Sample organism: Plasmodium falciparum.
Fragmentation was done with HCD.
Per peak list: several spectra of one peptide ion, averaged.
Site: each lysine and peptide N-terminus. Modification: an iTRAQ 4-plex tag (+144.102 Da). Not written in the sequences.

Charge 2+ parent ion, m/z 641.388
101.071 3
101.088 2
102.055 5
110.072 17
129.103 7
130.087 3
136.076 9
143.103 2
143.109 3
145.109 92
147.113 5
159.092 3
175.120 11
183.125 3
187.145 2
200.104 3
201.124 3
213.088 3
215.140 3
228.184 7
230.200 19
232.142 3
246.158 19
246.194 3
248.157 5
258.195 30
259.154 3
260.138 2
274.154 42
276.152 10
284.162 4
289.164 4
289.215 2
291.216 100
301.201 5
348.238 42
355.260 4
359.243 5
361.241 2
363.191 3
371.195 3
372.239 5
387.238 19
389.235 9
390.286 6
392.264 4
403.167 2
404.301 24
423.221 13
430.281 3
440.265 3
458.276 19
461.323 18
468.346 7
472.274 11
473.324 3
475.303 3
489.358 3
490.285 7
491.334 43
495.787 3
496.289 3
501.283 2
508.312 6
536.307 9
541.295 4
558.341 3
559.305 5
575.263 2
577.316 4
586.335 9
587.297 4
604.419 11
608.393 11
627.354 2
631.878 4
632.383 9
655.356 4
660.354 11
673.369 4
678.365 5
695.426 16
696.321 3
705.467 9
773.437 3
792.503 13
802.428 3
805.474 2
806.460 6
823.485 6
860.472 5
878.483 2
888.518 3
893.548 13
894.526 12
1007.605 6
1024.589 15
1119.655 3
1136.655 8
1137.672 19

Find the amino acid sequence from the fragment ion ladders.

With m/z 641.388 and charge 2+, the precursor has a neutral mass of 1280.761 Da.

y ladder from the C-terminus, baseline water + proton = 19.018:
y1 291.216: +272.198 = K(+144.10)
y2 404.301: +113.085 = L/I
y3 491.334: +87.033 = S
y4 604.419: +113.085 = L/I
y5 705.467: +101.048 = T
y6 792.503: +87.036 = S
y7 893.548: +101.045 = T
y8 1024.589: +131.041 = M
Subtracting the last y ion from MH+: 257.18 = L/I with the terminal +144.10

Start at 1.007 (a proton) and follow the b series from the N-terminus:
b1 258.195: +257.188 = L/I with the terminal +144.10
b2 389.235: +131.040 = M
b3 490.285: +101.050 = T
b4 577.316: +87.031 = S
b5 678.365: +101.049 = T
b7 878.483: +200.118 = a mass that would fit L/I + S, or T + V
From: last b ion; to: whole peptide (MH+ - H2O); difference: 385.28 = a mass that would fit K(+144.10) + L/I

So the match is LMTSTISIK, and its mass works out to 1280.762 Da. Caveat: nothing in these steps tells L from I.

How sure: 99%
Labelled peaks: 145.109 = cleaved tag | 230.200 = a1+ | 258.195 = b1+ | 291.216 = y1+ | 361.241 = a2+ | 389.235 = b2+ | 404.301 = y2+ | 472.274 = b3-H2O+ | 473.324 = y3-H2O+ | 490.285 = b3+ | 491.334 = y3+ | 559.305 = b4-H2O+ | 577.316 = b4+ | 604.419 = y4+ | 632.383 = prec-H2O++ | 660.354 = b5-H2O+ | 678.365 = b5+ | 705.467 = y5+ | 773.437 = b6-H2O+ | 792.503 = y6+ | 860.472 = b7-H2O+ | 878.483 = b7+ | 893.548 = y7+ | 1024.589 = y8+